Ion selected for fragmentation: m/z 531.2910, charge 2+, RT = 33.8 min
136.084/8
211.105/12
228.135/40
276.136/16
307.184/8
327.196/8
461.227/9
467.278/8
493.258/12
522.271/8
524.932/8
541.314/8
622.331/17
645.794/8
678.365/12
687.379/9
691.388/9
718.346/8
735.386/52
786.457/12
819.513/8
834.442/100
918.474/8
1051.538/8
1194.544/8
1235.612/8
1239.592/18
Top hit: VQVIEGNFR
Confidence: 0.90
PTMs: none
Mass error: +0.9 ppm
Backbone bonds with an ion: 3 of 8
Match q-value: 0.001
From protein: Laminin subunit alpha-3 (Lama3, Q61789)
Species: Mus musculus
Measured neutral mass: 1060.567 Da
Order not fixed by the main ion series: V1-Q2, I4-E5, G6-R9
Interpreted peaks: 834.44 (y7), 735.39 (y6), 228.14 (b2), 493.26 (y4), 211.11 (b2-NH3), 327.20 (b3), 718.35 (y6-NH3)

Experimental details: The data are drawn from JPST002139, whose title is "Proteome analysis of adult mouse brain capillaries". Source species: Mus musculus. The study sets up a method to isolate brain capillaries from a single mouse brain for proteomic analysis of the blood-brain barrier. This deposit holds the adult mouse data: brain capillary fractions and whole brain lysates, later compared with neonatal capillary fractions. Experimental condition: time: adult. The proteins underwent trypsin digestion. Instrument of acquisition: TripleTOF 5600.